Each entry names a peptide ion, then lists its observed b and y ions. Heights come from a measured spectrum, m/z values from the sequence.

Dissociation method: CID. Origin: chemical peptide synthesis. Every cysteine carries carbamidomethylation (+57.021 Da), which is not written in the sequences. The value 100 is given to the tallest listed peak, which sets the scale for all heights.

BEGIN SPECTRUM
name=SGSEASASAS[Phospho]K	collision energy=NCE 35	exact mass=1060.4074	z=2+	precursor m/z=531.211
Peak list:
232.09 : 6 [b3]
314.11 : 11 [y2]
361.14 : 41 [b4]
385.15 : 22 [y3]
415.67 : 16 [y8++]
432.17 : 60 [b5]
459.18 : 33 [y9++]
472.18 : 74 [y4]
487.69 : 7 [y10++]
519.20 : 46 [b6]
543.22 : 45 [y5]
590.24 : 24 [b7]
630.25 : 100 [y6]
677.27 : 18 [b8]
701.29 : 88 [y7]
748.31 : 12 [b9]
830.33 : 30 [y8]
917.36 : 21 [y9]
974.38 : 3 [y10]
END SPECTRUM

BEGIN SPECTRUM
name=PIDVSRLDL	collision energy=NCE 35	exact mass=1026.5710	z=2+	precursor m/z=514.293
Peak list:
211.14 : 18 [b2]
247.13 : 2 [y2]
326.17 : 20 [b3]
334.69 : 2 [b6++]
391.23 : 3 [b7++]
425.24 : 8 [b4]
448.75 : 42 [b8++]
603.35 : 25 [y5]
668.37 : 3 [b6]
702.41 : 17 [y6]
781.46 : 5 [b7]
817.44 : 100 [y7]
896.48 : 3 [b8]
930.53 : 10 [y8]
END SPECTRUM

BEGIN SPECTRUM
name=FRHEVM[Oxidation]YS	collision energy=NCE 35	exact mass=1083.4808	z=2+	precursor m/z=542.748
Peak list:
269.11 : 15 [y2]
304.18 : 9 [b2]
335.18 : 4 [b5++]
408.69 : 89 [b6++]
416.15 : 14 [y3]
441.24 : 6 [b3]
469.21 : 2 [y7++]
490.23 : 100 [b7++]
515.22 : 5 [y4]
570.28 : 11 [b4]
644.26 : 1 [y5]
669.35 : 27 [b5]
781.32 : 10 [y6]
816.38 : 33 [b6]
END SPECTRUM

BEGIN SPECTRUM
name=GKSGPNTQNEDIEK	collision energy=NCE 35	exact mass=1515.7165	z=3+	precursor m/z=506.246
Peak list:
147.11 : 2 [y1]
186.12 : 2 [b2]
195.12 : 2 [y3++]
271.14 : 9 [b6++]
273.16 : 1 [b3]
276.16 : 12 [y2]
317.16 : 3 [y5++]
321.66 : 26 [b7++]
330.18 : 7 [b4]
374.18 : 19 [y6++]
385.69 : 38 [b8++]
389.24 : 17 [y3]
427.23 : 3 [b5]
438.21 : 35 [y7++]
442.71 : 19 [b9++]
488.73 : 54 [y8++]
541.27 : 4 [b6]
545.75 : 4 [y9++]
564.75 : 7 [b11++]
594.28 : 4 [y10++]
621.29 : 10 [b12++]
622.79 : 3 [y11++]
633.31 : 33 [y5]
642.32 : 24 [b7]
666.31 : 5 [y12++]
685.81 : 18 [b13++]
730.35 : 6 [y13++]
747.35 : 100 [y6]
770.38 : 9 [b8]
875.41 : 12 [y7]
976.46 : 2 [y8]
END SPECTRUM

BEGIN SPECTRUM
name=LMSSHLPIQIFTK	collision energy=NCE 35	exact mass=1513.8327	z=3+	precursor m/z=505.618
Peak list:
245.13 : 10 [b2]
248.16 : 1 [y2]
318.69 : 2 [y5++]
335.17 : 2 [b6++]
375.23 : 2 [y6++]
383.70 : 2 [b7++]
395.23 : 3 [y3]
423.76 : 20 [y7++]
440.24 : 4 [b8++]
480.30 : 4 [y8++]
548.83 : 5 [y9++]
556.25 : 3 [b5]
560.81 : 2 [b10++]
592.35 : 3 [y10++]
635.86 : 100 [y11++]
636.37 : 85 [y5]
669.34 : 6 [b6]
684.87 : 6 [b12++]
701.38 : 27 [y12++]
749.46 : 2 [y6]
846.51 : 11 [y7]
879.48 : 1 [b8]
END SPECTRUM